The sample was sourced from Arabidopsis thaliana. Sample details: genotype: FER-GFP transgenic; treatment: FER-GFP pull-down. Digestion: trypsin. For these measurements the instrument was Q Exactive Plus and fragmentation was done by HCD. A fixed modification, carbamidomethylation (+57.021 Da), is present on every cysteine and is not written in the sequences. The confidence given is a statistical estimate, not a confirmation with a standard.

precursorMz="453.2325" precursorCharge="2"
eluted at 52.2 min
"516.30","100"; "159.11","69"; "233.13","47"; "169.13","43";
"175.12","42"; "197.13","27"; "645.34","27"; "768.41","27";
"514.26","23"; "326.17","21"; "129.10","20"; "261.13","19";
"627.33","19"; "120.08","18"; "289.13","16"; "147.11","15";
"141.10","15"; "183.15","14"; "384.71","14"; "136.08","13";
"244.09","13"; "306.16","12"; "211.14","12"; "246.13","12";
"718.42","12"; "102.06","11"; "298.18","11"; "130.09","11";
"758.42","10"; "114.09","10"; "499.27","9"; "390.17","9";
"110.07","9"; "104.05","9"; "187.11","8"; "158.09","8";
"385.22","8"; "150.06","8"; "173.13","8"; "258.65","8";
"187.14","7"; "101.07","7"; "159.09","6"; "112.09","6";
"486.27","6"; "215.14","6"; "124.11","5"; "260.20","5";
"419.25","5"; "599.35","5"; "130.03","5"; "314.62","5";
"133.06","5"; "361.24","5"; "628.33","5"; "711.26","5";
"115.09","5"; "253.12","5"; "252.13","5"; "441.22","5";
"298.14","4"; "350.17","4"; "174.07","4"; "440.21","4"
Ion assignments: 175.12: y1 | 306.16: y2 | 419.25: y3 | 516.30: y4 | 258.65: y4(2+) | 645.34: y5 | 758.42: y6 | 261.13: b2 | 390.17: b3 | 158.09: y1-NH3 | 289.13: y2-NH3 | 499.27: y4-NH3 | 627.33: y5-H2O | 197.13: b2-CH4SO | 326.17: b3-CH4SO | 233.13: a2 | 102.06: imm(E) | 104.05: imm(M) | 112.09: imm(R-NH3)
Possible sequences:
* M(+15.99)LEPIMR (prob. 99%)
Mods: oxidation on M1; Elemental formula: C38H68N10O11S2; Calculated monoisotopic mass: 904.4510 Da; Cleavages seen: 6 of 6; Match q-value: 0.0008; Measured neutral mass: 904.450 Da; Order taken from the database: none